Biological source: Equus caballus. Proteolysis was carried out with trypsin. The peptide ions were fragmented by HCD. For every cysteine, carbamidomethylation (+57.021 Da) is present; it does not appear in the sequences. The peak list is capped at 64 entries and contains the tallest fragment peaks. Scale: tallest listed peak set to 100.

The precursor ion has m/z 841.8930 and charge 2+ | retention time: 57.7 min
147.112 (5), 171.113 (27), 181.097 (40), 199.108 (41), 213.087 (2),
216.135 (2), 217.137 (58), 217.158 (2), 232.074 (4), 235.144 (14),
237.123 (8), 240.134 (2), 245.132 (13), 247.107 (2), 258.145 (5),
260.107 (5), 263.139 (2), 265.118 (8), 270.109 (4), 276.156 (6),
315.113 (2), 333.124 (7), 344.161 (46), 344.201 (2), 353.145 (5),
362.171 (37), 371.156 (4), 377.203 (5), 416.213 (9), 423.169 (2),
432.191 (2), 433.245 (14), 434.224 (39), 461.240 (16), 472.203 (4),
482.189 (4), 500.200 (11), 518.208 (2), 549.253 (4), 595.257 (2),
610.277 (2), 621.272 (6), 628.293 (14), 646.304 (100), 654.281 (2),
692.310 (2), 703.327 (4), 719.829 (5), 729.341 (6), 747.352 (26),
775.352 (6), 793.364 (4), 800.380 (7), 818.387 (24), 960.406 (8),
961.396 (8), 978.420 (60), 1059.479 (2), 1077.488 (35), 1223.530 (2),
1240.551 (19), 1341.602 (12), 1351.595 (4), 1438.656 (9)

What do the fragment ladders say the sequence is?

The precursor at m/z 841.8930 with charge 2+ has a neutral mass of 1681.771 Da.

y ladder, starting at 19.018 for water plus a proton, read from the C-terminus:
y1 147.112: +128.094 = K
y2 276.156: +129.044 = E
y3 377.203: +101.047 = T
y4 434.224: +57.021 = G
y5 549.253: +115.029 = D
y6 646.304: +97.051 = P
y7 747.352: +101.048 = T
y8 818.387: +71.035 = A
y9 978.420: +160.033 = C(+57.02)
y10 1077.488: +99.068 = V
y11 1240.551: +163.063 = Y
y12 1341.602: +101.051 = T
y13 1438.656: +97.054 = P
MH+ - last y ion: 244.12 = possibly F + P, or L/I + M

So far the sequence reads [244.12 Da]PTYVCATPDGTEK, with masses in place of the unread parts.

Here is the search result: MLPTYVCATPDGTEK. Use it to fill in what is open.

- ML: calculated 244.125, observed 244.12
Calculated mass 1681.769 Da; observed 1681.771 Da.

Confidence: high, 99%
Fragment matches:
* 147.112 = y1
* 276.156 = y2
* 377.203 = y3
* 434.224 = y4
* 549.253 = y5
* 646.304 = y6
* 747.352 = y7
* 818.387 = y8
* 978.420 = y9
* 1077.488 = y10
* 1240.551 = y11
* 1341.602 = y12
* 1438.656 = y13
* 719.829 = y13 2+
* 245.132 = b2
* 258.145 = y2-H2O
* 416.213 = y4-H2O
* 628.293 = y6-H2O
* 729.341 = y7-H2O
* 800.380 = y8-H2O
* 960.406 = y9-H2O
* 961.396 = y9-NH3
* 1059.479 = y10-H2O
* 1223.530 = y11-NH3
* 217.137 = a2
* 171.113 = int. PT-CO
* 181.097 = int. PT-H2O
* 199.108 = int. PT
* 213.087 = int. PD
* 232.074 = int. CA
* 235.144 = int. YV-CO
* 237.123 = int. TY-CO
* 247.107 = int. TY-H2O
* 260.107 = int. VC
* 263.139 = int. YV
* 265.118 = int. TY
* 270.109 = int. PDG
* 315.113 = int. CAT-H2O
* 333.124 = int. CAT
* 344.161 = int. PTY-H2O
* 362.171 = int. PTY
* 371.156 = int. TPDG
* 423.169 = int. YVC
* 432.191 = int. VCAT
* 461.240 = int. PTYV
* 500.200 = int. PDGTE
* 621.272 = int. PTYVC
* 692.310 = int. PTYVCA